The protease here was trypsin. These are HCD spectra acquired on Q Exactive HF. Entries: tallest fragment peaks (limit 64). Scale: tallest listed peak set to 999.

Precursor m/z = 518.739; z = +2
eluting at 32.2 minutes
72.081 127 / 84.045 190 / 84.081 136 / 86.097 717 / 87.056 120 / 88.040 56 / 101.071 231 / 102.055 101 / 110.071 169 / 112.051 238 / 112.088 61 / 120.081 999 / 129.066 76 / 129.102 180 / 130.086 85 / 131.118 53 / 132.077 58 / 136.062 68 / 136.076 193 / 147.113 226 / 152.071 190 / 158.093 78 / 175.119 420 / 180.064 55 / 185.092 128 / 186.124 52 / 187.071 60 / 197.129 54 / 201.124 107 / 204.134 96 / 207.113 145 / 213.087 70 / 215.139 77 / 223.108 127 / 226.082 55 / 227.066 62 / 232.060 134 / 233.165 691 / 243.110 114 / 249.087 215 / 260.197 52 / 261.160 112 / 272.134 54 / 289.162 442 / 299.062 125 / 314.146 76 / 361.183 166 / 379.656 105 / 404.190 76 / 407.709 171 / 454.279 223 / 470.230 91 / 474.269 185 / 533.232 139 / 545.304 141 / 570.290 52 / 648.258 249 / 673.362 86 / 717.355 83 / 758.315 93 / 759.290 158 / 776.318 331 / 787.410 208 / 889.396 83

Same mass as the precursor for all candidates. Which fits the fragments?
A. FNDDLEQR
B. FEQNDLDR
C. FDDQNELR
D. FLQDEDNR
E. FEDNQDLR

Select D (FLQDEDNR). Series b and y, matched ions: 3 for A, 2 for B, 2 for C, 8 for D and 2 for E.

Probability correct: 0.99
Fragment annotation: 175.119 -> y1, 289.162 -> y2, 404.190 -> y3, 533.232 -> y4, 648.258 -> y5, 776.318 -> y6, 889.396 -> y7, 261.160 -> b2, 158.093 -> y1-NH3, 272.134 -> y2-NH3, 759.290 -> y6-NH3, 379.656 -> y6-H2O 2+, 233.165 -> a2, 84.045 -> imm E-H2O, 86.097 -> imm L/I, 87.056 -> imm N, 88.040 -> imm D, 101.071 -> imm Q, 102.055 -> imm E, 112.088 -> imm R-NH3, 120.081 -> imm F